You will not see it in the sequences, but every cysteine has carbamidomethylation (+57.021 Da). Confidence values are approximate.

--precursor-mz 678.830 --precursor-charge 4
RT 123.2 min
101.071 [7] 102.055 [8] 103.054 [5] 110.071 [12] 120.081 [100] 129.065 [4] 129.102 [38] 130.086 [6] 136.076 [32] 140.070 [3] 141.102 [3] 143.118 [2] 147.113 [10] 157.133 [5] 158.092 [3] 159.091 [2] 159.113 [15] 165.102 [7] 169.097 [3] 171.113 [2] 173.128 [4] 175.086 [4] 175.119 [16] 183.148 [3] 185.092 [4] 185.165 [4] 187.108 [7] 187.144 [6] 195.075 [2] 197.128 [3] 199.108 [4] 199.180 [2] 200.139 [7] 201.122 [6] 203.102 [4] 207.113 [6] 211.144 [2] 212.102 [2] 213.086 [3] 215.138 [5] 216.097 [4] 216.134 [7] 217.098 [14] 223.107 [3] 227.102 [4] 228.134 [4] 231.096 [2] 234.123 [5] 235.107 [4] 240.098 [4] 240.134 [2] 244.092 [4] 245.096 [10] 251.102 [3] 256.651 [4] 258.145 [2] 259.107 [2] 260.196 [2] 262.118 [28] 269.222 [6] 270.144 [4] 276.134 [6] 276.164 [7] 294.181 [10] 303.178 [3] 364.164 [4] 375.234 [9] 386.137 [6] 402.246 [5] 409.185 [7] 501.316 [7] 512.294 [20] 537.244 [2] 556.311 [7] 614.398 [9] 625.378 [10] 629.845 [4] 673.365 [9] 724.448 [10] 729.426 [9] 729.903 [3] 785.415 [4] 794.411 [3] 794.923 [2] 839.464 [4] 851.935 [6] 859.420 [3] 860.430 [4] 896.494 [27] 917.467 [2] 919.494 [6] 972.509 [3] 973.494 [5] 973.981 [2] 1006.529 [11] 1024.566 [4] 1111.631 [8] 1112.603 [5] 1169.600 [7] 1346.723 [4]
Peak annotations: y1 175.119 | y2 276.164 | y3 375.234 | y4 512.294 | y4++ 256.651 | y5 625.378 | y6 724.448 | y7 839.464 | y8 896.494 | y10 1111.631 | y10++ 556.311 | y11++ 629.845 | y12++ 673.365 | y13++ 729.903 | y15++ 851.935 | y17++ 973.494 | b2 262.118 | b3 409.185 | b4 537.244 | y1-NH3 158.092 | y14-H2O++ 785.415 | b2-NH3 245.096 | a2 234.123 | int(LS-CO) 173.128 | int(LS) 201.122 | int(SF-CO) 207.113 | int(TN) 216.097 | int(SK) 216.134 | int(SF-H2O) 217.098 | int(SF) 235.107 | int(NE) 244.092 | int(FQ) 276.134 | imm Q 101.071 | imm E 102.055 | imm H 110.071 | imm F 120.081
Matches:
1) FNFQQTNEDELSFSKGDVIHVTR isolated at M+1, low, 40%
2) FNFQQTN[Deamidated]EDELSFSKGDVIHVTR, very low, 30%
3) FNFQQ[Deamidated]TNEDELSFSKGDVIHVTR, very low, 15%
From protein: Rho guanine nucleotide exchange factor 7 (ARHGEF7, Q14155)
Residues: 193-215
Organism: Homo sapiens
Precursor neutral mass: 2711.291 Da (M+1 peak)

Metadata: The biological material was derived from Homo sapiens. Sample details: strain: primary human umbilical vein endothelial cells (HUVEC); material: cells; extract: nuclear protein fraction; treatment: untreated control; method: Q Exactive, data-dependent label-free. The digesting enzyme was trypsin. Peptides were fragmented with HCD.